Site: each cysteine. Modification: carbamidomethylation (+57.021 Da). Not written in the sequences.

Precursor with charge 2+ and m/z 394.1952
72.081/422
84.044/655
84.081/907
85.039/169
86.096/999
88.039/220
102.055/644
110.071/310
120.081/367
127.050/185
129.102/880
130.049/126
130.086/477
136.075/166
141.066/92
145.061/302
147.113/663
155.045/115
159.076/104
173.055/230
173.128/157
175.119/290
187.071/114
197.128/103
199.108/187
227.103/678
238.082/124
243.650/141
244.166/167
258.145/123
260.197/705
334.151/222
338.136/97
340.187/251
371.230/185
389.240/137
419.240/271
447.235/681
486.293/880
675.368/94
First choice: DGEPELK
ID confidence: 0.99
PTMs: none | Calculated mass: 786.3759 Da | Bonds covered: 5 of 6 | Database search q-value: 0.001 | Stretches of unproven order: D1-G2
Peaks accounted for:
72.081/422 [?]
84.044/655 [imm(E-H2O)]
84.081/907 [imm(K-NH3)]
85.039/169 [?]
86.096/999 [imm(L/I)]
88.039/220 [a1]
102.055/644 [imm(E)]
110.071/310 [?]
120.081/367 [?]
127.050/185 [?]
129.102/880 [y1-H2O]
130.049/126 [?]
130.086/477 [y1-NH3]
136.075/166 [?]
141.066/92 [?]
145.061/302 [a2]
147.113/663 [y1]
155.045/115 [b2-H2O]
159.076/104 [?]
173.055/230 [b2]
173.128/157 [?]
175.119/290 [?]
187.071/114 [?]
197.128/103 [?]
199.108/187 [?]
227.103/678 [?]
238.082/124 [?]
243.650/141 [y4(2+)]
244.166/167 [?]
258.145/123 [?]
260.197/705 [y2]
334.151/222 [?]
338.136/97 [?]
340.187/251 [internal PEL]
371.230/185 [y3-H2O]
389.240/137 [y3]
419.240/271 [?]
447.235/681 [?]
486.293/880 [y4]
675.368/94 [?]

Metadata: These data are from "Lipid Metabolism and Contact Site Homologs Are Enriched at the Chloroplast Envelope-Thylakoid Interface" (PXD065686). Origin (species): Lathyrus oleraceus. Sample details: material: chloroplast membrane fraction; extract: sucrose gradient membrane fraction, in-gel tryptic digest. Digestion protease: trypsin. Note that the instrument was Orbitrap Eclipse.